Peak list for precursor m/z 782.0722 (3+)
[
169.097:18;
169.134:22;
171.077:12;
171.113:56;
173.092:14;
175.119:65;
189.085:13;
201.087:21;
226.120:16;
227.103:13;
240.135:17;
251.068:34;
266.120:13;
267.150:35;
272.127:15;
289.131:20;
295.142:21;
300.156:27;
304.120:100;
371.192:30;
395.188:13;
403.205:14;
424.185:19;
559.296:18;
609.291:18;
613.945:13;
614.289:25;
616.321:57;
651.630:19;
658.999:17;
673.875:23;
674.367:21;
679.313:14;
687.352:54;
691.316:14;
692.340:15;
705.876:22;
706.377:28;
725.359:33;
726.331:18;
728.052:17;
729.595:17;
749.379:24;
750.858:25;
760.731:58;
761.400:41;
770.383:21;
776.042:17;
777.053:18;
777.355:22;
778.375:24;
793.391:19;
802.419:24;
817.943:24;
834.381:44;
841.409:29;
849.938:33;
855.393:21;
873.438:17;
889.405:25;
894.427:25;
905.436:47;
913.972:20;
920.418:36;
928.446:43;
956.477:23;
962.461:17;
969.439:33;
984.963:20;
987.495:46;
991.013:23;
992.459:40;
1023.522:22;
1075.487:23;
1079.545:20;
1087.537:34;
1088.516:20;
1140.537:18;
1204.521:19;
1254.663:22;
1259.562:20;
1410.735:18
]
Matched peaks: 175.119 y1 +R | 1410.735 y12 | 705.876 y12++ | 849.938 y14++ +C(cam)K | 913.972 y15++ +Q | 987.495 y16++ +F | 1087.537 y18++ +EA | 725.359 y18+++ | 171.113 b2 +VA | 300.156 b3 +E | 371.192 b4 +A | 673.875 y12-CH4SO++ | 761.400 y13-NH3++ | 817.943 y14-CH4SO++ | 760.731 precursor-CH4SO+++ | 706.377 y12++ M+1
Candidates, best first:
1) VAEAFQC(cam)KPVEGM(ox)LSHQLKR (confidence 0.90)
Chemical formula: C101H166N30O30S2; Theoretical neutral mass: 2343.1828 Da; Error: +5.1 ppm; Matched intensity: 26%; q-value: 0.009; Neutral mass: 2343.195 Da; Residues whose order the peaks leave open: V1-A2, C7-K8, P9-K19
Likely interfering peptide: FFEM(ox)SAM(ox)AGGVNNR (2+, m/z 781.84): 295.142 b2 | 403.205 y3 | 424.185 b3 | 559.296 y5 | 687.352 y7 | 834.381 y8 | 992.459 y10

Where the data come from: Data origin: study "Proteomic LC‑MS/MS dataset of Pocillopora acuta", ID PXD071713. Source organism: Pocillopora acuta. Conditions of this sample: material: whole larvae (pool of 10); time: planula larva. The protease used was trypsin. Mass spectrometer: Q Exactive HF. Fragmentation method: HCD.